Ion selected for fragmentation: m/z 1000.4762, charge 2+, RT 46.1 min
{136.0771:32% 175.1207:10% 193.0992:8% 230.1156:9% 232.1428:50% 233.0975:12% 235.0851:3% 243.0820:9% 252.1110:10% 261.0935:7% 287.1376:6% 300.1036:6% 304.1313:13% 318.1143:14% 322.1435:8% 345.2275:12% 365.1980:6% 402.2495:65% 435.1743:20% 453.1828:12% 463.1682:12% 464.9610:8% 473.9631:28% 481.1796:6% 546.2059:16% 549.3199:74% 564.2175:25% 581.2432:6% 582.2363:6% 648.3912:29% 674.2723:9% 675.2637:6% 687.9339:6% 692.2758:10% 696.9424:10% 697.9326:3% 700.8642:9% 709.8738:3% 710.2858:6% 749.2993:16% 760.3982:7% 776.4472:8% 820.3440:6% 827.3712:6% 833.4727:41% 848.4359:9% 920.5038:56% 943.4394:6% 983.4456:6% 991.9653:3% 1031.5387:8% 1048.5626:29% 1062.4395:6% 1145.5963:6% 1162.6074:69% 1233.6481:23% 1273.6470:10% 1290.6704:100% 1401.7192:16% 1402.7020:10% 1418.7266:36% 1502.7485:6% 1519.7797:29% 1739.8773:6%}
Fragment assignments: 175.12 y1 +R | 232.14 y2 +G | 345.23 y3 +L | 402.25 y4 +G | 549.32 y5 +F | 648.39 y6 +V | 776.45 y7 +Q | 833.47 y8 +G | 920.50 y9 +S | 1048.56 y10 +Q | 1162.61 y11 +N | 1233.65 y12 +A | 1290.67 y13 +G | 1418.73 y14 +Q | 709.87 y14^2 | 1519.78 y15 +T | 760.40 y15^2 | 1739.88 y17 +GY | 261.09 b2 +Q[+0.9840]M | 318.11 b3 +G | 481.18 b4 +Y | 710.29 b6 +TQ | 1031.54 y10-NH3 | 1273.65 y13-NH3 | 700.86 y14-H2O^2 | 1502.75 y15-NH3 | 243.08 b2-H2O | 300.10 b3-H2O | 463.17 b4-H2O | 564.22 b5-H2O | 692.28 b6-H2O | 749.30 b7-H2O | 820.34 b8-H2O | 1062.44 b10-H2O | 233.10 a2 | 453.18 a4 | 991.97 parent-NH3^2 | 230.12 int(TQ) | 287.14 int(TQG) | 304.13 int(GYT-H2O) | 322.14 int(GYT) | 136.08 immonium Y
What it could be: {"Q[+0.9840]MGYTQGANQSGQVFGLGR": "99%"}
Calculated mass: 1998.9218 Da | Bonds covered: 17 of 18 | From protein: Calponin-2 (CNN2, Q99439)

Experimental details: The origin of the sample is Homo sapiens. Fragmentation = HCD.